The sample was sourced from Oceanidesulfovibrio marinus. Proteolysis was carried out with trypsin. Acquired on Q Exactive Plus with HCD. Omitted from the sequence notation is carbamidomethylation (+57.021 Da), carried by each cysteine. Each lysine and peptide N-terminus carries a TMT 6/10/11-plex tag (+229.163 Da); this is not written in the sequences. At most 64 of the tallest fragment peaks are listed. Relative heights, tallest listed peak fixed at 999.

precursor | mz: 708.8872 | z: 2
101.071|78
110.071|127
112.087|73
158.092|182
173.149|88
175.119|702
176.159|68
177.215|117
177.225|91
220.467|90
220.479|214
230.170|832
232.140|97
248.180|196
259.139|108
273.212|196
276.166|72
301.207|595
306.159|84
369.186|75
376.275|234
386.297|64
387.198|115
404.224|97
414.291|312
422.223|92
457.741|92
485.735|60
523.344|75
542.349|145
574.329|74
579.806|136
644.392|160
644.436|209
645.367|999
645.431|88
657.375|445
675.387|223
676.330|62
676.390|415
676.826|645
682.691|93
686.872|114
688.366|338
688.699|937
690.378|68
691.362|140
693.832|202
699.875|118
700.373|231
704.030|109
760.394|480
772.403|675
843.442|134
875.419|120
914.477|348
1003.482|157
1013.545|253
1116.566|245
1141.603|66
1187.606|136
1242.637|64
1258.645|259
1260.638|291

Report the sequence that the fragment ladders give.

Converting the precursor at m/z 708.8872 (2+) to neutral mass gives 1415.760 Da.

The y series is read from the C-terminus and starts from water plus a proton (19.018):
y1 175.119: +156.101 = R
y2 276.166: +101.047 = T
y3 404.224: +128.058 = Q
y5 574.329: +170.105 = possibly A + V, or G + L/I (order not shown)
y6 645.367: +71.038 = A
y7 760.394: +115.027 = D
y8 875.419: +115.025 = D
y9 1003.482: +128.063 = Q
y10 1116.566: +113.084 = L/I
Last y -> MH+ (whole peptide): 300.20 = A with the terminal +229.16

b series (read from the N-terminus; start 1.007, a proton):
b1 301.207: +300.200 = A with the terminal +229.16
b2 414.291: +113.084 = L/I
b3 542.349: +128.058 = Q
b4 657.375: +115.026 = D
b5 772.403: +115.028 = D
b6 843.442: +71.039 = A
b7 914.477: +71.035 = A
b8 1013.545: +99.068 = V
b9 1141.603: +128.058 = Q
Gap between the last b ion and the whole peptide (MH+, less water): 257.15 = possibly R + T (order not shown)

The peptide ALQDDAAVQTR is the match, with a theoretical mass of 1415.757 Da. The steps do not tell L from I, so the letters chosen there are not shown by the ladders.

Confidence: confident
Fragment matches: 645.367 y6; 230.170 whole tag; 175.119 y1; 772.403 b5; 301.207 b1; 760.394 y7; 657.375 b4; 914.477 b7; 414.291 b2; 1013.545 b8; 1116.566 y10; 700.373 prec-NH3++; 273.212 a1; 158.092 y1-NH3; 1003.482 y9; 542.349 b3; 843.442 b6; 875.419 y8; 699.875 prec-H2O++; 387.198 y3-NH3; 259.139 y2-NH3; 404.224 y3; 101.071 imm Q; 574.329 y5; 112.087 imm R-NH3; 276.166 y2; 1141.603 b9; 386.297 a2